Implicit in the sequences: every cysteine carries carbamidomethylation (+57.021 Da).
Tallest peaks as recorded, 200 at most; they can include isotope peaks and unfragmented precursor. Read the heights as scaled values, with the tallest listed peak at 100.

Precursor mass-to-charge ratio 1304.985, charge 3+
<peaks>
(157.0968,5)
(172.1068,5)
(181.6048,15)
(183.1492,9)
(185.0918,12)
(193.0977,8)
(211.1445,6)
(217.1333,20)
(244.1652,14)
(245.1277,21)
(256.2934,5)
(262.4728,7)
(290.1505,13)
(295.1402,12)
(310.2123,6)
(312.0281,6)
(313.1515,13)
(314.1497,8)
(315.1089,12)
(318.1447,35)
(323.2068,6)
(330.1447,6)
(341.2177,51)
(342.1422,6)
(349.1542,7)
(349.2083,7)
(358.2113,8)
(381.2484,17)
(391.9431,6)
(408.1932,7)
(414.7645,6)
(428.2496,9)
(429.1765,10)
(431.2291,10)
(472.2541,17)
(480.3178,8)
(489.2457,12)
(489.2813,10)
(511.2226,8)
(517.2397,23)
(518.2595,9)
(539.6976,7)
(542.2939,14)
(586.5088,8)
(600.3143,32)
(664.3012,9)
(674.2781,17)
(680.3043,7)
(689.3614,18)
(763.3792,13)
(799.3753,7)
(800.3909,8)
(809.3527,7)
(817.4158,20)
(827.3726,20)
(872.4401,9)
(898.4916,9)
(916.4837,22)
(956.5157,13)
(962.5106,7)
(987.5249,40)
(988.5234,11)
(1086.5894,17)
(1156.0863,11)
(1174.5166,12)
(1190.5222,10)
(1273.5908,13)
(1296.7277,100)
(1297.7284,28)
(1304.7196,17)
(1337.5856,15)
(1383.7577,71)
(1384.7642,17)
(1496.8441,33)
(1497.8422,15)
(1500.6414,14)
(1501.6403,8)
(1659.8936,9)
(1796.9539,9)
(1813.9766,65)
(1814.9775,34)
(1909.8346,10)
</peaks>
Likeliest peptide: YFPSQGFPSYYYPFLNQPGYLSPLVAVQFNSPPK, probability 99%
Backbone bonds with an ion: 20 of 33; From protein: Sodium/potassium-transporting ATPase subunit beta-1 (nrv1, Q24046); Protein positions: 241-274; Taxon: Drosophila melanogaster
Peaks accounted for: y12+ = 1296.7277; y13+ = 1383.7577; y17+ = 1813.9766; y3+ = 341.2177; y9+ = 987.5249; int(PGY) = 318.1447; y17+ isotope = 1814.9775; y14+ = 1496.8441; int(PFLNQ) = 600.3143; y12+ isotope = 1297.7284; int(PSQGF) = 517.2397; y8+ = 916.4837; int(FP) = 245.1277; b7+ = 827.3726; int(FP-CO) = 217.1333; y7+ = 817.4158; y6+ = 689.3614; int(PSYYY) = 674.2781; y13+ isotope = 1384.7642; int(PFLN) = 472.2541; y10+ = 1086.5894; int(PLVA) = 381.2484; b11+ = 1337.5856; y14+ isotope = 1497.8422; y5+ = 542.2939; y2+ = 244.1652; b12+ = 1500.6414; int(PSQ) = 313.1515; int(VQFN) = 489.2457; int(PS) = 185.0918; int(PSQ-H2O) = 295.1402; b10+ = 1174.5166; y9+ isotope = 988.5234; int(PGYL) = 431.2291; y4+ = 428.2496; int(PL-CO) = 183.1492; y17-NH3+ = 1796.9539; int(PGYLS) = 518.2595; y15+ = 1659.8936; int(PLVAV) = 480.3178; int(PFL) = 358.2113; y7-NH3+ = 800.3909; b12+ isotope = 1501.6403; y18-H2O++ = 962.5106; b3+ = 408.1932; b6+ = 680.3043; b7-H2O+ = 809.3527; a7+ = 799.3753; int(PLV) = 310.2123; int(PL) = 211.1445; y3-H2O+ = 323.2068; int(PS-CO) = 157.0968

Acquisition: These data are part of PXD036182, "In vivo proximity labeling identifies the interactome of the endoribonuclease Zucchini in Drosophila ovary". The origin of the sample is Drosophila melanogaster. The enzyme used for digestion was trypsin. Fragmentation by HCD; spectra measured on Orbitrap Eclipse.